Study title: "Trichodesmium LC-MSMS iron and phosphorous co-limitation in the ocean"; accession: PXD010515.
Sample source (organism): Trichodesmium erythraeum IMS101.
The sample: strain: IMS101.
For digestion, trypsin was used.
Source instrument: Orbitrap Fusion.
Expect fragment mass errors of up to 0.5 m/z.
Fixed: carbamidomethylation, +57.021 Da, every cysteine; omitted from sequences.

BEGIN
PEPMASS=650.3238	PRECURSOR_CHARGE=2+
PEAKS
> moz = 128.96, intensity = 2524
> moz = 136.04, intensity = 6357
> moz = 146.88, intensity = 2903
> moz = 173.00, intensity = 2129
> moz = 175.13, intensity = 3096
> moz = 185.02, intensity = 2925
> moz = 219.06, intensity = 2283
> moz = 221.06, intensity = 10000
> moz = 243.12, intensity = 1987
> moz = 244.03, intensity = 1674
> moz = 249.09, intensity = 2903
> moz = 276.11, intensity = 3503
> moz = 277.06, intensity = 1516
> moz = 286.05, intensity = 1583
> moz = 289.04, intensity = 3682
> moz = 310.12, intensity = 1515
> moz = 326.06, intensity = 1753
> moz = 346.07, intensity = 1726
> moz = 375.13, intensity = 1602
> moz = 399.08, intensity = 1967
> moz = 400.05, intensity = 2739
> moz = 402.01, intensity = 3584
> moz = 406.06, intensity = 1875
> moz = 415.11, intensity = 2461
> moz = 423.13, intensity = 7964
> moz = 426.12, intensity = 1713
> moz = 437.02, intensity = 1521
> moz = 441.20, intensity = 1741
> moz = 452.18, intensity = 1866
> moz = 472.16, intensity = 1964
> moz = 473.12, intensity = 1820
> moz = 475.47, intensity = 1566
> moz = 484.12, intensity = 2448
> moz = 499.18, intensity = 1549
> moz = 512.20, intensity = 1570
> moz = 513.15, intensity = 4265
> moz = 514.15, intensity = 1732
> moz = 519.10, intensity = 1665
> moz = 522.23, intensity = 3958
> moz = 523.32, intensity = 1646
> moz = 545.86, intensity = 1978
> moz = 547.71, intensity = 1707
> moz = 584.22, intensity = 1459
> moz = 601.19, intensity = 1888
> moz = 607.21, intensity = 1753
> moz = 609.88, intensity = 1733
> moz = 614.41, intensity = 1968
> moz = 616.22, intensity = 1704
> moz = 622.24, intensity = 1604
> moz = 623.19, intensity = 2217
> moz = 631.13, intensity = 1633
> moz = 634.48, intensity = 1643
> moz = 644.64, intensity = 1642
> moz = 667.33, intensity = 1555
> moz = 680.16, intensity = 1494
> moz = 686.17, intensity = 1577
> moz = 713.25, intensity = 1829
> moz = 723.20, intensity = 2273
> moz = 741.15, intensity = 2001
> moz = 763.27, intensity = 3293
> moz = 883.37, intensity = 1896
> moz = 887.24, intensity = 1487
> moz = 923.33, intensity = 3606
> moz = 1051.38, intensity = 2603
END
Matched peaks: 146.88 [y1] | 276.11 [y2] | 423.13 [y3] | 522.23 [y4] | 763.27 [y6] | 923.33 [y7] | 1051.38 [y8] | 249.09 [b2] | 128.96 [y1-H2O] | 406.06 [y3-NH3] | 519.10 [b4-H2O] | 221.06 [a2] | 523.32 [y4 13C]
Best candidate: TFQCQLVFEK - secure, 99%
Formula: C59H90N14O17S
Calculated monoisotopic mass: 1298.6329 Da
Explained intensity: 31%
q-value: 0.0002
Species: Trichodesmium erythraeum
Precursor neutral mass: 1298.633 Da